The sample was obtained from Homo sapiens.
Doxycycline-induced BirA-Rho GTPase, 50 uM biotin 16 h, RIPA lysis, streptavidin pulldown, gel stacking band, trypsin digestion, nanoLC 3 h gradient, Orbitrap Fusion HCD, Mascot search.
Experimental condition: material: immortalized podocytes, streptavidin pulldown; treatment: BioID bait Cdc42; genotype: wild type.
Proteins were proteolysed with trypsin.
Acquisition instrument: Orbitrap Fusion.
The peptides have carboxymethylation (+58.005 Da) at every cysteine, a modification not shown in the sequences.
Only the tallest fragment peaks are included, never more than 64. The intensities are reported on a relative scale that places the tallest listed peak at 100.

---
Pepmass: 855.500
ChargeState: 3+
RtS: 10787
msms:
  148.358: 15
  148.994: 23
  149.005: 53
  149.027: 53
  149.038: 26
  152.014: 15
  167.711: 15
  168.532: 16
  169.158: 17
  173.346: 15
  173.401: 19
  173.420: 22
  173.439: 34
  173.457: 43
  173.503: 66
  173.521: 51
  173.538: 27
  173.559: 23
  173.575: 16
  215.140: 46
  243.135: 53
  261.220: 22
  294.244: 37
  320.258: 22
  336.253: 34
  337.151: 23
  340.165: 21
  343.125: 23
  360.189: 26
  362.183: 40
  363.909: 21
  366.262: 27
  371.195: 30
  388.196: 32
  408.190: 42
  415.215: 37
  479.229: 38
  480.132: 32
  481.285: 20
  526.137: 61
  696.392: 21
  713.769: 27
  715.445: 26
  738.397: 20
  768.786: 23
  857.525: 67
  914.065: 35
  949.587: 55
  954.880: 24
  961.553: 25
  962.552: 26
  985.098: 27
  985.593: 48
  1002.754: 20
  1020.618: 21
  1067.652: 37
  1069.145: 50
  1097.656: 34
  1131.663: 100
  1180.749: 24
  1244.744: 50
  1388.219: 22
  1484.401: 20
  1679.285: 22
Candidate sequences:
1. LEQGPAAAIGLSLVIGIVM[Oxidation]AEVLRK, confident, 99%
PTMs: oxidation on M19; Matched intensity: 36%; Cleavages seen: 12 of 24; Measured neutral mass: 2563.478 Da
Matched peaks: {"1131.663": "y10", "857.525": "y16 2+", "949.587": "y18 2+", "243.135": "b2", "1244.744": "y11", "1069.145": "y21 2+", "985.593": "y19 2+ 13C", "215.140": "a2", "914.065": "y17 2+", "1097.656": "y22 2+", "371.195": "b3", "985.098": "y19 2+", "962.552": "y8 13C", "715.445": "y6", "961.553": "y8", "1180.749": "y11-CH4SO", "1020.618": "y20 2+", "481.285": "y8 2+"}